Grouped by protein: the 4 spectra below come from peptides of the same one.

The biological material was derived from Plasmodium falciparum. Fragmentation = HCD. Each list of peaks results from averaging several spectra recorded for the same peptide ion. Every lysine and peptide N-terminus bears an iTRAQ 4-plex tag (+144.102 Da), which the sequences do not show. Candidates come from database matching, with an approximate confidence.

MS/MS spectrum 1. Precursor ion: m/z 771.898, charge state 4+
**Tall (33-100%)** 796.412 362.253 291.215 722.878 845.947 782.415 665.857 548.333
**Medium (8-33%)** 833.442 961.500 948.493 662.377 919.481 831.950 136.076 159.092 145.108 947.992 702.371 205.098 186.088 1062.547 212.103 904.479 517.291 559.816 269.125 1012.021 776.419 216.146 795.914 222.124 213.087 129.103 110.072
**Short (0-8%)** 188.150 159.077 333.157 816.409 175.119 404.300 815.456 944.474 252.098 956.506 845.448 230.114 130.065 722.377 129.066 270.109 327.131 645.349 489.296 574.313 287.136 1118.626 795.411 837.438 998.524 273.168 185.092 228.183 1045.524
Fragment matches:
* 291.215 = y1
* 362.253 = y2
* 548.333 = y3
* 662.377 = y4
* 776.419 = y5
* 833.442 = y6
* 904.479 = y7
* 961.500 = y8
* 1062.547 = y9
* 216.146 = b1
* 273.168 = b2
* 517.291 = b4
* 574.313 = b5
* 702.371 = b6
* 815.456 = b7
* 1118.626 = b9
* 559.816 = b9++
* 665.857 = b11++
* 722.878 = b12++
* 796.412 = b13++
* 845.947 = b14++
* 919.481 = b15++
* 947.992 = b16++
* 1012.021 = b17++
* 645.349 = y4-NH3
* 816.409 = y6-NH3
* 1045.524 = y9-NH3
* 837.438 = b14-NH3++
* 188.150 = a1
* 489.296 = a4
* 129.066 = int(GA)
* 159.077 = int(TG)
* 185.092 = int(PD-CO)
* 186.088 = int(GQ)
* 205.098 = int(FG)
* 212.103 = int(QT-H2O)
* 213.087 = int(PD)
* 230.114 = int(QT)
* 269.125 = int(GQT-H2O)
* 287.136 = int(GQT)
* 327.131 = int(PDN)
* 333.157 = int(FGQ)
* 159.092 = Imm-W
* 145.108 = whole tag
* 948.493 = b16++ iso1
Rank 1: AGPFGQLFRPDNFVFGQTGAGNNWAK
Certainty: 99%

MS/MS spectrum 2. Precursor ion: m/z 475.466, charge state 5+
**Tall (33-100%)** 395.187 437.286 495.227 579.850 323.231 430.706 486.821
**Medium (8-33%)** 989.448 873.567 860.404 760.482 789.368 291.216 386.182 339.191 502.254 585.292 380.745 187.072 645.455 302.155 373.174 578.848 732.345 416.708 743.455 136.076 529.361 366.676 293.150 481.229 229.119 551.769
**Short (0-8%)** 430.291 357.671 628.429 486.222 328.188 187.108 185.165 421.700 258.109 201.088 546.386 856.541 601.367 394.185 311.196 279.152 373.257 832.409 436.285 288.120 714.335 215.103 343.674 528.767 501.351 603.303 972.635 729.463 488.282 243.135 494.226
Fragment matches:
* 291.216 = y1
* 546.386 = y3
* 645.455 = y4
* 323.231 = y4++
* 760.482 = y5
* 380.745 = y5++
* 873.567 = y6
* 437.286 = y6++
* 972.635 = y7
* 486.821 = y7++
* 579.850 = y9++
* 339.191 = b2
* 502.254 = b3
* 603.303 = b4
* 302.155 = b4++
* 732.345 = b5
* 366.676 = b5++
* 789.368 = b6
* 395.187 = b6++
* 860.404 = b7
* 430.706 = b7++
* 989.448 = b8
* 495.227 = b8++
* 551.769 = b9++
* 430.291 = y2-NH3
* 529.361 = y3-NH3
* 628.429 = y4-NH3
* 743.455 = y5-NH3
* 856.541 = y6-NH3
* 585.292 = b4-H2O
* 293.150 = b4-H2O++
* 714.335 = b5-H2O
* 357.671 = b5-H2O++
* 386.182 = b6-H2O++
* 421.700 = b7-H2O++
* 486.222 = b8-H2O++
* 311.196 = a2
* 832.409 = a7
* 187.072 = int(EG)
* 187.108 = int(DV-CO)
* 201.088 = int(AE)
* 215.103 = int(DV)
* 229.119 = int(ID)
* 243.135 = int(EL)
* 258.109 = int(EGA)
* 288.120 = int(TEG)
* 328.188 = int(VLD)
* 136.076 = Imm-Y
Rank 1: GHYTEGAELIDAVLDVVRK
Certainty: 99%

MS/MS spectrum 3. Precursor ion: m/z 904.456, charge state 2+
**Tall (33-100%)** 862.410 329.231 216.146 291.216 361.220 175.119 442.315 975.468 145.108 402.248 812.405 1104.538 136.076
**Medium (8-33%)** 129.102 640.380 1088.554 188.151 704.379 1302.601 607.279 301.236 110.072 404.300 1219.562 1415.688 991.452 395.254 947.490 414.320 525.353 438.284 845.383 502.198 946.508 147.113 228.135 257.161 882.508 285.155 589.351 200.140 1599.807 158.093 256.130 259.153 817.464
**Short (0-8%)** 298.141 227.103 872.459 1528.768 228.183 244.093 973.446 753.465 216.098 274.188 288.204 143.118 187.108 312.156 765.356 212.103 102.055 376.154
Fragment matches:
* 175.119 = y1
* 274.188 = y2
* 361.220 = y3
* 765.356 = y7
* 862.410 = y8
* 991.452 = y9
* 1104.538 = y10
* 1219.562 = y11
* 216.146 = b1
* 329.231 = b2
* 442.315 = b3
* 589.351 = b4
* 704.379 = b5
* 817.464 = b6
* 946.508 = b7
* 158.093 = y1-NH3
* 257.161 = y2-NH3
* 845.383 = y8-NH3
* 973.446 = y9-H2O
* 1302.601 = y12-CH4SO
* 1415.688 = y13-CH4SO
* 1528.768 = y14-CH4SO
* 525.353 = b4-CH4SO
* 640.380 = b5-CH4SO
* 753.465 = b6-CH4SO
* 882.508 = b7-CH4SO
* 188.151 = a1
* 301.236 = a2
* 414.320 = a3
* 872.459 = precursor-CH4SO++
* 187.108 = int(SV)
* 227.103 = int(EP)
* 256.130 = int(PGT)
* 376.154 = int(LM[Oxidation]D)
* 502.198 = int(PGTMD)
* 102.055 = Imm-E
* 145.108 = whole tag
Rank 1: AILM[Oxidation]DLEPGTMDSVR
Certainty: 99%

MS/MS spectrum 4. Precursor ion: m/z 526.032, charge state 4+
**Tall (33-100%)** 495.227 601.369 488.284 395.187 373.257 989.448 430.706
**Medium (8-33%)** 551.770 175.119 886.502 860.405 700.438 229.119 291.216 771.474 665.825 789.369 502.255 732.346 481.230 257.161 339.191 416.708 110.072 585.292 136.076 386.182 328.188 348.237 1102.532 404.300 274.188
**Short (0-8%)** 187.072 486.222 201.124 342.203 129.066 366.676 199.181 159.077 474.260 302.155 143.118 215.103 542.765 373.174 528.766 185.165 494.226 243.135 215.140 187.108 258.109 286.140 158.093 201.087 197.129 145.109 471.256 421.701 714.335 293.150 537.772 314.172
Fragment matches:
* 175.119 = y1
* 274.188 = y2
* 373.257 = y3
* 488.284 = y4
* 601.369 = y5
* 700.438 = y6
* 771.474 = y7
* 886.502 = y8
* 339.191 = b2
* 502.255 = b3
* 302.155 = b4++
* 732.346 = b5
* 366.676 = b5++
* 789.369 = b6
* 395.187 = b6++
* 860.405 = b7
* 430.706 = b7++
* 989.448 = b8
* 495.227 = b8++
* 1102.532 = b9
* 551.770 = b9++
* 665.825 = b11++
* 158.093 = y1-NH3
* 257.161 = y2-NH3
* 471.256 = y4-NH3
* 585.292 = b4-H2O
* 293.150 = b4-H2O++
* 714.335 = b5-H2O
* 386.182 = b6-H2O++
* 421.701 = b7-H2O++
* 486.222 = b8-H2O++
* 542.765 = b9-H2O++
* 474.260 = a3
* 129.066 = int(GA)
* 159.077 = int(EG-CO)
* 187.072 = int(EG)
* 187.108 = int(DV-CO)
* 201.087 = int(AE)
* 201.124 = int(ID-CO)
* 215.103 = int(DV)
* 215.140 = int(EL-CO)
* 229.119 = int(ID)
* 243.135 = int(EL)
* 258.109 = int(EGA)
* 286.140 = int(DAV)
* 314.172 = int(AEL)
* 328.188 = int(VLD)
* 342.203 = int(LID)
* 110.072 = Imm-H
* 136.076 = Imm-Y
* 145.109 = whole tag
Rank 1: GHYTEGAELIDAVLDVVR
Certainty: 99%

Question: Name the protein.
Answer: Tubulin beta chain (PF10_0084, Q7KQL5).

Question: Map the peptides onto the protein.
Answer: AILMDLEPGTMDSVR (63-77), AGPFGQLFRPDNFVFGQTGAGNNWAK (78-103), GHYTEGAELIDAVLDVVR (104-121), GHYTEGAELIDAVLDVVRK (104-122).

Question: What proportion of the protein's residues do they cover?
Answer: 60/445 residues (13%).